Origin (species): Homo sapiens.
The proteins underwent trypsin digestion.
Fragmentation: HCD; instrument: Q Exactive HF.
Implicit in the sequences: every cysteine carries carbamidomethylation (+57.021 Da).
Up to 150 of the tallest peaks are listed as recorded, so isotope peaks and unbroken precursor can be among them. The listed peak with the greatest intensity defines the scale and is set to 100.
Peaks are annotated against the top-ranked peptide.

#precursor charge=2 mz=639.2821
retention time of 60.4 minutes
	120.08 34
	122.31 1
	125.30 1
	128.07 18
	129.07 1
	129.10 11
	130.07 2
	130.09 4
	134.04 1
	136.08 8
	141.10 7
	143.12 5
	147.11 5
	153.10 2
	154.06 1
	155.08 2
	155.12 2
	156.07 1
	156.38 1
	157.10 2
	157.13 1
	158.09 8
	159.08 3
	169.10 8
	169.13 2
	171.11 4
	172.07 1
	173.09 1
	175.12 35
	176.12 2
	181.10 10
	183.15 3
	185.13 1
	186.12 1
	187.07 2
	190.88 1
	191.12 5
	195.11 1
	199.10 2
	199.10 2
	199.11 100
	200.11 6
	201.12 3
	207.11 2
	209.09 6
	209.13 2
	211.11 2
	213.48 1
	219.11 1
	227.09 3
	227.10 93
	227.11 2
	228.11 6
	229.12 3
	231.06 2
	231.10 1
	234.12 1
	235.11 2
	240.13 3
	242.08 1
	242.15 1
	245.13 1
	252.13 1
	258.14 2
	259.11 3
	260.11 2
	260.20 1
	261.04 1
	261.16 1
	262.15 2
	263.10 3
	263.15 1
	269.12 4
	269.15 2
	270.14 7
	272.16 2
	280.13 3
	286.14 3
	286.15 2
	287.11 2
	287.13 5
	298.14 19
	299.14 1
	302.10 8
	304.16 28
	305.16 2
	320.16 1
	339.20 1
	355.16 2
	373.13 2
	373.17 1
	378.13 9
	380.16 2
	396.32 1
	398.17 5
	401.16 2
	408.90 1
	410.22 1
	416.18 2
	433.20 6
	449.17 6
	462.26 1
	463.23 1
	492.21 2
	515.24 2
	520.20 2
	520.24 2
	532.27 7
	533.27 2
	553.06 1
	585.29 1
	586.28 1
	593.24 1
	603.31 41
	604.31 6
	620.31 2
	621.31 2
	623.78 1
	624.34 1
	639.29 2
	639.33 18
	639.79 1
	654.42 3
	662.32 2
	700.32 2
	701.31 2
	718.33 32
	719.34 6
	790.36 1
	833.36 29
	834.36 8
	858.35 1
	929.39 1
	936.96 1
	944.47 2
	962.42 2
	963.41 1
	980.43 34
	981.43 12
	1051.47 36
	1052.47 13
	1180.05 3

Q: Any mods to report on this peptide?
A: Yes. To be listed: an acetaldehyde adduct on the N-terminus.

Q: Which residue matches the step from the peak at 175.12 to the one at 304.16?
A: The two peaks differ by 129.04; this matches glutamate (E), residue mass 129.04.

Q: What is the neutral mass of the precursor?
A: Taking the proton mass 1.00728 off the m/z and then multiplying by 2 gives 1276.550 Da.

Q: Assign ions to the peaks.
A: 175.12: y1 | 304.16: y2 | 433.20: y3 | 532.27: y4 | 603.31: y5 | 718.33: y6 | 833.36: y7 | 980.43: y8 | 1051.47: y9 | 156.07: b1 | 227.10: b2 | 298.14: b3 | 158.09: y1-NH3 | 286.15: y2-H2O | 287.13: y2-NH3 | 416.18: y3-NH3 | 515.24: y4-NH3 | 585.29: y5-H2O | 586.28: y5-NH3 | 700.32: y6-H2O | 701.31: y6-NH3 | 962.42: y8-H2O | 209.09: b2-H2O | 280.13: b3-H2O | 128.07: a1 | 199.11: a2 | 270.14: a3 | 143.12: int. AV-CO | 159.08: int. DA-CO | 171.11: int. AV | 187.07: int. DA | 191.12: int. AF-CO | 201.12: int. VE-CO | 211.11: int. VE-H2O | 219.11: int. AF | 229.12: int. VE | 231.06: int. DD | 235.11: int. FD-CO | 263.10: int. FD | 286.14: int. DAV | 302.10: int. DDA | 378.13: int. FDD | 401.16: int. DDAV | 449.17: int. AFDD | 120.08: F immonium | 129.07: a1 M+1 | 176.12: y1 M+1 | 200.11: a2 M+1 | 228.11: b2 M+1 | 299.14: b3 M+1 | 305.16: y2 M+1 | 533.27: y4 M+1 | 604.31: y5 M+1 | 719.34: y6 M+1 | 834.36: y7 M+1 | 981.43: y8 M+1 | 1052.47: y9 M+1

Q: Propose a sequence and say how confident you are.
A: (+26.02)-EAAFDDAVEER - 90%